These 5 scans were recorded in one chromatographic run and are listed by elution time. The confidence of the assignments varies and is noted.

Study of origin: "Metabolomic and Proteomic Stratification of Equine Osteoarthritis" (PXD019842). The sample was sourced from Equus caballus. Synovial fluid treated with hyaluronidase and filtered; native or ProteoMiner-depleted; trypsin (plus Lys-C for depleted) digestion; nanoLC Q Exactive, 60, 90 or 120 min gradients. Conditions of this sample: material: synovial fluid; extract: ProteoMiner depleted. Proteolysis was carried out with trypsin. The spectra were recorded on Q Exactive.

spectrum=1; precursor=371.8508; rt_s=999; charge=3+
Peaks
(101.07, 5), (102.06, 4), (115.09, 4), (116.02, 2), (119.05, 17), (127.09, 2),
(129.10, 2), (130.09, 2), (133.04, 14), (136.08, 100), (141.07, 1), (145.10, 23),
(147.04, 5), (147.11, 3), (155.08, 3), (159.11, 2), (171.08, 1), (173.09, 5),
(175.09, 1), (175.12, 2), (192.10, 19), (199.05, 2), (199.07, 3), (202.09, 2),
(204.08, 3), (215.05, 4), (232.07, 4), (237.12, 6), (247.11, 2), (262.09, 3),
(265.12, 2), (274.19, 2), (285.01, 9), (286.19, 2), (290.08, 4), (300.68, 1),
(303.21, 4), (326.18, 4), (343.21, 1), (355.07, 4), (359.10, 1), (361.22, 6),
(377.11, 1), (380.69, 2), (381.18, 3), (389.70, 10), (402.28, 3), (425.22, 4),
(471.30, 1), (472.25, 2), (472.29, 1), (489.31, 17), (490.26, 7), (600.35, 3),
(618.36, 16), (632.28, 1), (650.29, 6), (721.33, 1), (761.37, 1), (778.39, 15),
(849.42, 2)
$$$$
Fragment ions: 136.08 immonium Y; 145.10 internal-TA-CO; 489.31 y4; 618.36 y5; 778.39 y6; 133.04 immonium C(cam); 389.70 y6++; 237.12 a2; 173.09 internal-TA; 303.21 y2; 425.22 y7++; 102.06 immonium E; 290.08 internal-C[Carbamidomethyl]E; 232.07 internal-AC[Carbamidomethyl]; 402.28 y3; 262.09 internal-C[Carbamidomethyl]E-CO; 155.08 internal-TA-H2O; 600.35 y5-H2O; 381.18 y6-NH3++; 204.08 internal-AC[Carbamidomethyl]-CO; 147.11 y1; 286.19 y2-NH3; 472.25 internal-ESVR; 247.11 b2-H2O; 849.42 y7; 380.69 y6-H2O++; 265.12 b2; 129.10 y1-H2O; 130.09 y1-NH3; 761.37 y6-NH3; 472.29 y4-NH3; 343.21 internal-SVR; 377.11 internal-C[Carbamidomethyl]ES; 471.30 y4-H2O; 300.68 y5-H2O++; 359.10 internal-C[Carbamidomethyl]ES-H2O
Best hit: YTAC[Carbamidomethyl]ESVRK (confidence 99%)
Organism: Equus caballus
Stretches of unproven order: Y1-T2

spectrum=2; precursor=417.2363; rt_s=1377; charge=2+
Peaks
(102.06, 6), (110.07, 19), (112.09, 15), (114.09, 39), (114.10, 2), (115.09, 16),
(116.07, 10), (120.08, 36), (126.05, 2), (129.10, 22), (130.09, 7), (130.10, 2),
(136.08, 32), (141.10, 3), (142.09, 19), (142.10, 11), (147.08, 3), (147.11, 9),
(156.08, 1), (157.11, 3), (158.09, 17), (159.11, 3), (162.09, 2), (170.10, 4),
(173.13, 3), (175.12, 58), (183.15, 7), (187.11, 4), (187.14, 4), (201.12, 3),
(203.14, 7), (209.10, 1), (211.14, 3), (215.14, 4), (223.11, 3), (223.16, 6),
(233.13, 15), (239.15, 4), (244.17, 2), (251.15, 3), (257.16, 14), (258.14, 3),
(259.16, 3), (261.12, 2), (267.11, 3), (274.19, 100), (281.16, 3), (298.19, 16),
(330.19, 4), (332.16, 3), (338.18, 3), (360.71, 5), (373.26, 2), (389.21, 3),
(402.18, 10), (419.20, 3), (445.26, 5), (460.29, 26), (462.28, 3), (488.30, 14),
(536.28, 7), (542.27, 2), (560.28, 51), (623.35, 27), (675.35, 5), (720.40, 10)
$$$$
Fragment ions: 274.19 y2; 175.12 y1; 560.28 b5; 110.07 immonium H; 158.09 y1-NH3; 112.09 immonium R-NH3; 257.16 y2-NH3; 223.16 a2; 445.26 b4; 330.19 b3-H2O; 389.21 y3; 251.15 b2; 157.11 y1-H2O; 542.27 b5-H2O
Best hit: HLPPDVR (confidence 85%); alternatively something else (confidence 15%)
Organism: Equus caballus
Stretches of unproven order: H1-L2

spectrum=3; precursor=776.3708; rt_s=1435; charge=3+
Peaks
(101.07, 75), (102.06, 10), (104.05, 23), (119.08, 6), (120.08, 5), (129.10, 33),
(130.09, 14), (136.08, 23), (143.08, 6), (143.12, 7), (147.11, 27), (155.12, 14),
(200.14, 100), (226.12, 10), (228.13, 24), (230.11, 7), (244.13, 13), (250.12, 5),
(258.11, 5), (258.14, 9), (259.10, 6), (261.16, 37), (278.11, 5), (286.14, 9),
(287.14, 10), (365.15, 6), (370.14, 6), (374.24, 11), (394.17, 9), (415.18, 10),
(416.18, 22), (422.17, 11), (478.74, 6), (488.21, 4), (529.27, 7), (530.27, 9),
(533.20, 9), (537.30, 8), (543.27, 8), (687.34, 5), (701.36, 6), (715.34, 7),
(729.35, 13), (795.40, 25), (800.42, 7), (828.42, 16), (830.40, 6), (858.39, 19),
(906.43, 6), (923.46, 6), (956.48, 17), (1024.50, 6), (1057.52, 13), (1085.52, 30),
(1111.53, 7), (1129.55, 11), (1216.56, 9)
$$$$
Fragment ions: 200.14 a2; 101.07 a1; 261.16 y2; 129.10 y1-H2O; 1085.52 b9; 147.11 y1; 795.40 y7; 228.13 b2; 136.08 immonium Y; 104.05 immonium M; 956.48 b8; 828.42 b7; 130.09 y1-NH3; 1057.52 a9; 244.13 y2-NH3; 422.17 internal-GSNY; 374.24 y3; 102.06 immonium E; 1216.56 b10; 543.27 b9++; 537.30 y4; 230.11 internal-TQ; 1111.53 y10; 800.42 a7; 715.34 b6; 906.43 y8-NH3; 259.10 internal-GSN; 923.46 y8; 365.15 internal-SNY; 1024.50 y9; 478.74 b8++; 258.11 internal-QE; 250.12 internal-NY-CO; 278.11 internal-NY; 687.34 a6; 488.21 internal-SDRE
Best hit: [Carbamidomethyl]-AVSDRELQEMSTQGSNYINK (confidence 70%); alternatively something else (confidence 30%)

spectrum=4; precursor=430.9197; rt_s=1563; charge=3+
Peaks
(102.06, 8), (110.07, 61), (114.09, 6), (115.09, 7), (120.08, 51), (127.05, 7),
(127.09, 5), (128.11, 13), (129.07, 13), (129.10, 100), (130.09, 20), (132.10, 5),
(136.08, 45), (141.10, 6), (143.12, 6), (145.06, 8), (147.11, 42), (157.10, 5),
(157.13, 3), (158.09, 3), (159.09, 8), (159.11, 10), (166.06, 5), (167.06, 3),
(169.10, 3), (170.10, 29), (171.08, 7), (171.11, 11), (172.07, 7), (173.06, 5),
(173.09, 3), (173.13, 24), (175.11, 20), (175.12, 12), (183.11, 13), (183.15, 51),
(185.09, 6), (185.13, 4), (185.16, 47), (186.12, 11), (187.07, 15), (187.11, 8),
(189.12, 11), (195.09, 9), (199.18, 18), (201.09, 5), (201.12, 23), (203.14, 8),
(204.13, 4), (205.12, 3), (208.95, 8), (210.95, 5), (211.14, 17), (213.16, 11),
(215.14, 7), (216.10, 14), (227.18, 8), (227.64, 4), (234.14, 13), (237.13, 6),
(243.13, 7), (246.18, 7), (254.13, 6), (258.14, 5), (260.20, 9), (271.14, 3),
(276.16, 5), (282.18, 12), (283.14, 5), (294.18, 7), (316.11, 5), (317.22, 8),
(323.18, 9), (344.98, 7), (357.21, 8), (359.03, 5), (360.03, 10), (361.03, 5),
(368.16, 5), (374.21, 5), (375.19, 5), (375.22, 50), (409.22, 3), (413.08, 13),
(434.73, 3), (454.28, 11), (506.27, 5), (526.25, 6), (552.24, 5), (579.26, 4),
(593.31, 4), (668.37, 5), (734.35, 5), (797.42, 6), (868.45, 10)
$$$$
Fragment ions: 110.07 immonium H; 185.16 a2; 454.28 y4; 213.16 b2; 159.11 y3++; 868.45 y8; 260.20 y2; 317.22 y3; 102.06 immonium E; 797.42 y7; 114.09 y1-H2O; 132.10 y1; 668.37 y6; 227.64 y4++; 434.73 y8++
Best hit: LVPLAEDVHGKL (confidence 90%)
Organism: Equus caballus
Stretches of unproven order: L1-V2, P3-L4, D7-V8

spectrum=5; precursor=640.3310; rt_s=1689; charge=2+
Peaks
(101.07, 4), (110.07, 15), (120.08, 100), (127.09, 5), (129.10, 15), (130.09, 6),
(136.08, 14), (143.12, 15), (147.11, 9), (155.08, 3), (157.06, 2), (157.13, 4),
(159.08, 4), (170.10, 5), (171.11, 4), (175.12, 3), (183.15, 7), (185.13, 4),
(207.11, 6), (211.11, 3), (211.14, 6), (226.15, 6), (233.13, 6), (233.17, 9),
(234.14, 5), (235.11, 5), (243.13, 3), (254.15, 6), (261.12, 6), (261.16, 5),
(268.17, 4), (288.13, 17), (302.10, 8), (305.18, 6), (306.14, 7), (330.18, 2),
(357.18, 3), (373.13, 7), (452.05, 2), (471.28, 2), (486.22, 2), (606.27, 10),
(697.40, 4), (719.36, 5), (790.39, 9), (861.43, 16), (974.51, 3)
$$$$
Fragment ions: 120.08 immonium F; 288.13 b3-H2O; 861.43 y8; 129.10 y1-H2O; 606.27 y5; 233.17 internal-FL-CO; 790.39 y7; 147.11 y1; 302.10 internal-DE[Carbamidomethyl]; 373.13 internal-DE[Carbamidomethyl]A; 306.14 b3; 130.09 y1-NH3; 305.18 y3; 207.11 internal-SF-CO; 719.36 y6; 234.14 y2; 235.11 internal-SF; 261.16 internal-FL; 185.13 internal-LA; 159.08 b2; 157.13 internal-LA-CO; 974.51 y9; 486.22 internal-AIDE[Carbamidomethyl]
Best hit: ASFLAAIDE[Carbamidomethyl]ASK (confidence 45%); alternatively ASFLAAID[Carbamidomethyl]EASK (confidence 30%); alternatively something else (confidence 25%)